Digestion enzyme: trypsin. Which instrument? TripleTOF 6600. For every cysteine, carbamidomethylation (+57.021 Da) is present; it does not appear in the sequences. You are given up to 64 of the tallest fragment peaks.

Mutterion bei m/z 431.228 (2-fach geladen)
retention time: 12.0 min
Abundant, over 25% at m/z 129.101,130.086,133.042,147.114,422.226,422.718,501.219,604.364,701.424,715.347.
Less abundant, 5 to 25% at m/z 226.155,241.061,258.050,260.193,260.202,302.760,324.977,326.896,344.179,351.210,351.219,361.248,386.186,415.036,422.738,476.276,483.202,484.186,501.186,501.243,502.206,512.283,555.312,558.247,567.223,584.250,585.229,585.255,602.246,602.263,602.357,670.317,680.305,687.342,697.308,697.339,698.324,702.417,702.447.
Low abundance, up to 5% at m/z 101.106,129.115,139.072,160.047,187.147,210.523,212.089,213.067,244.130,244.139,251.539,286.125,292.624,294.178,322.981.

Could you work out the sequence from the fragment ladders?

Precursor at m/z 431.228 and 2+, hence neutral mass 860.441 Da.

Reading the y ions from the C-terminus, with water plus a proton (19.018) as the start:
y1 147.114: +128.096 = K
y2 260.193: +113.079 = L/I
y3 361.248: +101.055 = T
y4 476.276: +115.028 = D
y5 604.364: +128.088 = K
y6 701.424: +97.060 = P
The last y ion falls 160.02 short of MH+, which corresponds to C(+57.02)

From the N-terminus, the b series, with one proton (1.007) as its origin:
b ion 386.186: +385.179 = a gap that this step does not resolve
b ion 501.219: +115.033 = D
b ion 602.263: +101.044 = T
b ion 715.347: +113.084 = L/I
Beyond the last b ion, up to the whole peptide (MH+, less water): 128.09 = K

It matches CPKDTLK, which is 860.443 Da by calculation. Note that the steps do not separate L from I.

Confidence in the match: confident
Peak labels: 147.11 -> y1+, 260.19 -> y2+, 361.25 -> y3+, 476.28 -> y4+, 604.36 -> y5+, 701.42 -> y6+, 351.21 -> y6++, 386.19 -> b3+, 501.22 -> b4+, 602.26 -> b5+, 715.35 -> b6+, 129.10 -> y1-H2O+, 130.09 -> y1-NH3+, 294.18 -> y5-NH3++, 483.20 -> b4-H2O+, 484.19 -> b4-NH3+, 584.25 -> b5-H2O+, 585.23 -> b5-NH3+, 292.62 -> b5-H2O++, 697.34 -> b6-H2O+, 698.32 -> b6-NH3+, 133.04 -> a1+, 422.23 -> precursor-H2O++, 422.72 -> precursor-NH3++, 226.16 -> internal PK, 244.13 -> internal KD, 555.31 -> internal PKDTL, 101.11 -> immonium K, 702.42 -> y6+ 13C